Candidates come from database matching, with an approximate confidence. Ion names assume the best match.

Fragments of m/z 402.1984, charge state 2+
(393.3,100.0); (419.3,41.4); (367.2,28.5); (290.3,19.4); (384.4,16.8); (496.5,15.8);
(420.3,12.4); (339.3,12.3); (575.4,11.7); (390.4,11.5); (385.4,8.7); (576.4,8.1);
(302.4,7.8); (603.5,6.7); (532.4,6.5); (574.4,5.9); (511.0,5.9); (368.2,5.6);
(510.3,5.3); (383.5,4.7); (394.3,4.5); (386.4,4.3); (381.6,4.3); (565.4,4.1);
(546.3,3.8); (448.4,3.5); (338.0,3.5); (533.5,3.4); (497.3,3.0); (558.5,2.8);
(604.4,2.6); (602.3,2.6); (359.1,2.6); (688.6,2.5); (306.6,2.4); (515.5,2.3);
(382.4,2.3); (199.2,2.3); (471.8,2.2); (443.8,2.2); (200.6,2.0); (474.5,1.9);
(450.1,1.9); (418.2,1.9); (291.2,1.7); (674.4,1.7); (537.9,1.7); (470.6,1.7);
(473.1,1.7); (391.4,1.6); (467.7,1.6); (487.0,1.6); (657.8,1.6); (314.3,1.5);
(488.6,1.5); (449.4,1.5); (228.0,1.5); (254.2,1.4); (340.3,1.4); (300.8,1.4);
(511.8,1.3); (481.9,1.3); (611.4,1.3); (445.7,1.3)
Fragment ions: 290.3 (y2); 367.2 (b4-H2O); 368.2 (b4-H2O M+1); 393.3 (prec-H2O++); 419.3 (y3); 420.3 (y3 M+1); 496.5 (b5-H2O); 497.3 (b5-H2O M+1); 532.4 (y4)
Candidates, best first: {"EAALEDR": "very likely, 95%"}
Molecular formula: C32H54N10O14; Theoretical neutral mass: 802.3821 Da; Precursor mass error: +0.2 ppm; Bonds covered: 3 of 6; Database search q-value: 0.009; From protein: Agglutinin domain-containing protein (SELMODRAFT_431850, D8TE00); Location: 70-76; Taxon: Selaginella moellendorffii; Measured neutral mass: 802.382 Da

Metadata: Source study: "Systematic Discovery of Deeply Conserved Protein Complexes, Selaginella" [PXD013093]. Taxon: Selaginella moellendorffii. Conditions of this sample: run type: fraction series; material: green tissue; extract: native protein extract, size exclusion chromatography; fraction: SEC fraction 26. Peptides were produced with trypsin as the protease. The mass spectrometer was Orbitrap Fusion Lumos. Expect fragment mass errors of up to 0.5 m/z.